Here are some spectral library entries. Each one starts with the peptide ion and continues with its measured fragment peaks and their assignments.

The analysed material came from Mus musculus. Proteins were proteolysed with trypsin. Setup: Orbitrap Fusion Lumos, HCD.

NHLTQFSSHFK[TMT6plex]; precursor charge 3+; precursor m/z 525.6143
{120.081, 12} immonium F
{165.077, 3}
{166.061, 4}
{178.201, 4}
{179.093, 6}
{190.061, 3}
{197.129, 3}
{207.088, 8} internal SH-H2O
{217.072, 4}
{218.056, 4}
{223.155, 5} internal HL-CO
{224.114, 7} a2
{225.098, 4} internal SH
{230.114, 12} internal TQ
{230.170, 21} cleaved tag
{235.083, 46} b2-NH3
{251.150, 5} internal HL
{252.109, 46} b2
{257.140, 3} internal HF-CO
{285.135, 3} internal HF
{325.187, 5}
{330.156, 3}
{330.705, 19} y3++
{347.183, 3} b3-H2O
{348.167, 5} b3-NH3
{365.193, 12} b3
{371.156, 3}
{374.221, 5} y4++
{376.276, 54} y1
{377.182, 2} internal TQF
{386.260, 3}
{417.738, 6} y5++
{431.204, 4}
{448.231, 2} b4-H2O
{449.214, 3} b4-NH3
{464.323, 3}
{464.825, 4}
{466.241, 4} b4
{473.329, 6}
{491.272, 8} y6++
{508.260, 3}
{523.344, 100} y2
{542.237, 3}
{546.296, 4} y7-H2O++
{546.788, 9} y7-NH3++
{559.262, 3}
{570.382, 10}
{576.289, 3} b5-H2O
{577.273, 2} b5-NH3
{594.300, 4} b5
{596.820, 3} y8-H2O++
{602.899, 4}
{605.825, 14} y8++
{660.404, 26} y3
{662.367, 6} y9++
{729.425, 4} y4-H2O
{739.447, 5}
{741.367, 3} b6
{747.435, 18} y4
{816.456, 3} y5-H2O
{834.467, 23} y5
{895.535, 4}
{896.533, 4}
{981.535, 17} y6
Est. probability: 0.99

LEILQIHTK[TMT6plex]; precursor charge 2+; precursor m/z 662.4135
{178.203, 9}
{196.145, 2}
{197.129, 4}
{199.181, 7} internal IL-CO
{214.155, 4} internal LQ-CO
{215.139, 29} a2
{223.155, 2} internal IH-CO
{225.124, 4} b2-H2O
{227.176, 9} internal IL
{230.170, 21} cleaved tag
{239.114, 4} internal HT
{242.150, 19} internal LQ
{243.134, 100} b2
{251.151, 5} internal IH
{298.690, 14}
{307.695, 13}
{310.213, 2}
{311.197, 3}
{328.223, 2} a3
{338.208, 4} b3-H2O
{355.234, 17} y4-H2O++
{356.219, 46} b3
{362.183, 2}
{364.237, 3} y4++
{371.193, 3}
{376.276, 44} y1
{379.210, 2} internal QIH
{410.256, 2}
{410.748, 4}
{419.262, 4} y5-H2O++
{419.754, 6} y5-NH3++
{424.281, 2}
{433.298, 3}
{441.308, 5} a4
{457.256, 2}
{459.314, 7} y2-H2O
{460.264, 2}
{466.267, 3} b8-NH3++
{467.251, 2}
{468.319, 2} internal ILQI
{469.303, 10} b4
{477.324, 85} y2
{484.277, 9} internal EILQ
{484.809, 6} y6++
{487.309, 7}
{535.319, 2}
{541.352, 2} y7++
{552.340, 2}
{579.351, 2} b5-H2O
{596.373, 21} y3-H2O
{597.361, 6} b5
{614.383, 100} y3
{709.457, 5} y4-H2O
{727.467, 45} y4
{737.451, 2}
{819.507, 2}
{820.490, 3}
{837.515, 7} y5-H2O
{838.499, 15} y5-NH3
{855.525, 22} y5
{933.571, 2}
{950.599, 2} y6-H2O
{968.609, 14} y6
{1081.692, 3} y7
Est. probability: 0.99